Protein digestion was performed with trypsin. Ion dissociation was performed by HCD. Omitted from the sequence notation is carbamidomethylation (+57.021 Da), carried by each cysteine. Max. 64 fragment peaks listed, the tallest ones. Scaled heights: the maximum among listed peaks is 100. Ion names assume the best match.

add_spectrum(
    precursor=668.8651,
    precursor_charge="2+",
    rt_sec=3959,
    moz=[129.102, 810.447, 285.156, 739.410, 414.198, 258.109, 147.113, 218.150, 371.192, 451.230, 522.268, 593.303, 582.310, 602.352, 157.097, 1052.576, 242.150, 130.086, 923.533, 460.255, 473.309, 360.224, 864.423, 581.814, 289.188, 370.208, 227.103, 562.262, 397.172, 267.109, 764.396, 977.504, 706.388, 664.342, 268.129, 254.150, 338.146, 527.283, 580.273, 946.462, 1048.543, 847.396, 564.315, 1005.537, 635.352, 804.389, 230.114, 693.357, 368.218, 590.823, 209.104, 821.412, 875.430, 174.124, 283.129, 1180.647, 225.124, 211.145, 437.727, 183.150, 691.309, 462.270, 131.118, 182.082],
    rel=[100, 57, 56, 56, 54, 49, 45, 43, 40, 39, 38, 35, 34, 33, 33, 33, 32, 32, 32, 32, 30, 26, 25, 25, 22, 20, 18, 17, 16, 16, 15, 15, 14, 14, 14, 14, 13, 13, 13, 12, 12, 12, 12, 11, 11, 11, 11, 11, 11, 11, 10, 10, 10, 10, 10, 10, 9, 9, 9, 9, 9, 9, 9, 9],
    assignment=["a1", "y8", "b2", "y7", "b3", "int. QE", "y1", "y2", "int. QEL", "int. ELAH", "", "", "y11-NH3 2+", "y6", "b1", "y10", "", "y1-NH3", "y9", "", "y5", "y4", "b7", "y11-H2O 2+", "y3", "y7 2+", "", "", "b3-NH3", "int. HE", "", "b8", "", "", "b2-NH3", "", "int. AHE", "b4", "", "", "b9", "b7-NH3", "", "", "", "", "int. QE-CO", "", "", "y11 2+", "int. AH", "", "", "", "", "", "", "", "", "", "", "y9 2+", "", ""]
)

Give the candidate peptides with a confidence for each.
1. [Carbamyl]-IQELAHELAAAK - high, 99%

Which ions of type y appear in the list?
y1, y2, y3, y4, y5, y6, y7, y8, y9, y10 and y11.

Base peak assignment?
At m/z 129.102 the ion is a1, which denotes the first residue (I), charge 1+, minus CO.